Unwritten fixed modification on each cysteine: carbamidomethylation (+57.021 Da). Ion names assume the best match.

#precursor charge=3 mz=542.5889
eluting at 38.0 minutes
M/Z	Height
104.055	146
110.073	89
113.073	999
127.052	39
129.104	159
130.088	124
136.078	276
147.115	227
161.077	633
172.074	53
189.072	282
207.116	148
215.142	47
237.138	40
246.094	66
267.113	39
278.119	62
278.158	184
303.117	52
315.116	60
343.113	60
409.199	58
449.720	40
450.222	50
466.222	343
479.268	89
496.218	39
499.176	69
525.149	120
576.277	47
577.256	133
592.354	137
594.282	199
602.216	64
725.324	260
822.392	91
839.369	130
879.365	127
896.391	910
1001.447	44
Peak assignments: 147.115 = y1 +K, 1001.447 = y8, 130.088 = y1-NH3, 207.116 = a2, 110.073 = imm. H, 136.078 = imm. Y
Top hit: AYYNLAEEHDCIK (prob. 60%)

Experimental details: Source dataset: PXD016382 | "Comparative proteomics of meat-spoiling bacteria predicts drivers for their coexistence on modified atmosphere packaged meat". Conditions of this sample: material: bacterial cells; medium: meat simulation medium; time: exponential growth phase. The peptides come from proteins digested with trypsin. Fragmentation by HCD; spectra measured on Q Exactive HF-X.